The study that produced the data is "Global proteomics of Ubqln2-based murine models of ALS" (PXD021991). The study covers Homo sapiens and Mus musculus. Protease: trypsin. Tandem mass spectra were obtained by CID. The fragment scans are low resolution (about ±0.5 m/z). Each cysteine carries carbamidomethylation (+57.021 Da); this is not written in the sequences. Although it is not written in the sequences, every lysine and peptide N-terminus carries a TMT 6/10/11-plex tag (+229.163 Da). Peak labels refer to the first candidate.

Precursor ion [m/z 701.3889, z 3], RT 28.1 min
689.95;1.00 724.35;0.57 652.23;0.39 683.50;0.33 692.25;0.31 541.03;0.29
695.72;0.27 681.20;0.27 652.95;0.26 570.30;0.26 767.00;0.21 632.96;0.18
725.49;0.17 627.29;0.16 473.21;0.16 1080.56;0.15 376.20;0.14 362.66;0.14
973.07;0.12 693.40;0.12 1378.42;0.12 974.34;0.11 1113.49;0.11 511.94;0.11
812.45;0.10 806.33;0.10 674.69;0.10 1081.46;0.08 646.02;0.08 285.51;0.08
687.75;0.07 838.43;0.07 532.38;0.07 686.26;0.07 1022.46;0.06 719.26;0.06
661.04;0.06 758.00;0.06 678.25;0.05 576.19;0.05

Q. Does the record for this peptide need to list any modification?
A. No, nothing to report.

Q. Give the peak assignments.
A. y(1) +K 376.20, y(2) +P 473.21, y(3) +P 570.30, y(3)(2+) 285.51, y(4) +G 627.29, y(5) +P 724.35, y(5)(2+) 362.66, y(6) +N 838.43, y(8) +PS 1022.46, y(8)(2+) 511.94, y(11)(2+) +PGN 646.02, b(5) 812.45, b(8) +PGN 1080.56, b(8)(2+) 541.03, b(10)(2+) +PS 632.96, b(11)(2+) +N 689.95, b(13)(2+) +PG 767.00, b(13)-H2O(2+) 758.00, b(14)-H2O(2+) 806.33, y(5) isotope 725.49, b(8) isotope 1081.46

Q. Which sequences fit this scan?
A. RTPNNPGNPSNPGPPK, high

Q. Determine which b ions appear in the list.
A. b5, b8, b10, b11 and b13.